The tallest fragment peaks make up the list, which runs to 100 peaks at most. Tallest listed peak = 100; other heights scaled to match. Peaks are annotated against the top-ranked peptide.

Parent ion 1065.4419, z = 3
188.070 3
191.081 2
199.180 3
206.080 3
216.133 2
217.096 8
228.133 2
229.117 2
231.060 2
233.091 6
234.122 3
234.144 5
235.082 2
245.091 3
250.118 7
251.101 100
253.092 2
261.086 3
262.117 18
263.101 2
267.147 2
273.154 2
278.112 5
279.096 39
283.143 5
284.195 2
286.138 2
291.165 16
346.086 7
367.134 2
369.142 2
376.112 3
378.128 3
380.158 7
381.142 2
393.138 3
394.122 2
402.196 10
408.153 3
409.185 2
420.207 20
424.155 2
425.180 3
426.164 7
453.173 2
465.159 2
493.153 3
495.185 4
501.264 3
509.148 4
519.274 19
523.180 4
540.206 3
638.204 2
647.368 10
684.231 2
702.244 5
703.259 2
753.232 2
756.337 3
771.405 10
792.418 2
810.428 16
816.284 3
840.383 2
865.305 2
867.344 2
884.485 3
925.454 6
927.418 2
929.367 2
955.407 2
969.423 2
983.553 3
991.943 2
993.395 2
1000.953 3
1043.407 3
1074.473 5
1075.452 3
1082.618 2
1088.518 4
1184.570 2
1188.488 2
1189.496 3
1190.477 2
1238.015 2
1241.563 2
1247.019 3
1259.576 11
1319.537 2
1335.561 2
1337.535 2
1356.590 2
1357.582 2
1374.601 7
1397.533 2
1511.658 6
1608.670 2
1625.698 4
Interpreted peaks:
234.144 y2 +SK
291.165 y3 +G
420.207 y4 +E
519.274 y5 +V
647.368 y6 +K
810.428 y7 +Y
925.454 y8 +D
1088.518 y9 +Y
1259.576 y11 +GN
1374.601 y12 +D
1511.658 y13 +H
756.337 y13(2+)
1625.698 y14 +N
279.096 b2 +DY
426.164 b3 +F
540.206 b4 +N
216.133 y2-H2O
273.154 y3-H2O
402.196 y4-H2O
501.264 y5-H2O
792.418 y7-H2O
1241.563 y11-H2O
1356.590 y12-H2O
1357.582 y12-NH3
1608.670 y14-NH3
991.943 y17-NH3(2+)
1238.015 y21-NH3(2+)
1319.537 y22-NH3(2+)
261.086 b2-H2O
408.153 b3-H2O
523.180 b4-NH3
251.101 a2
228.133 int. NL
229.117 int. VE
231.060 int. DD
234.122 int. FN-CO
250.118 int. NY-CO
253.092 int. HD
262.117 int. FN
263.101 int. DF
278.112 int. NY
286.138 int. VEG
346.086 int. DDD
367.134 int. NHD
378.128 int. DDF
393.138 int. NYD
394.122 int. YDD
409.185 int. FFN
424.155 int. NHDG
425.180 int. YFN
493.153 int. DDDF
509.148 int. YDDD
Call: DYFNYDDDFFNLNHDGNYDYKVEGSK, probability 0.99
PTMs: none | Elemental formula: C144H188N34O50 | Calculated mass: 3193.3214 Da | Mass error: -5.5 ppm | Cleavages seen: 15 of 25 | From protein: Phage shock protein C, PspC (Fjoh_0196, A5FNI3) | Location: 487-512 | Order not shown by the fragments: D1-Y2, Y5-L12, G16-N17, S25-K26

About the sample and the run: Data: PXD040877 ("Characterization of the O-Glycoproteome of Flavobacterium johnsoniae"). Sample source (organism): Flavobacterium johnsoniae UW101. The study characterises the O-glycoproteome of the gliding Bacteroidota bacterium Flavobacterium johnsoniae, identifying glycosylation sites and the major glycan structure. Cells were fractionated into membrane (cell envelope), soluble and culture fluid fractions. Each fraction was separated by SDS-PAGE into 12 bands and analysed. The sample: strain: UW101; material: soluble fraction; extract: SDS-PAGE gel bands, trypsin digest. Peptides were generated by digestion with trypsin. Acquired on Orbitrap Fusion Lumos.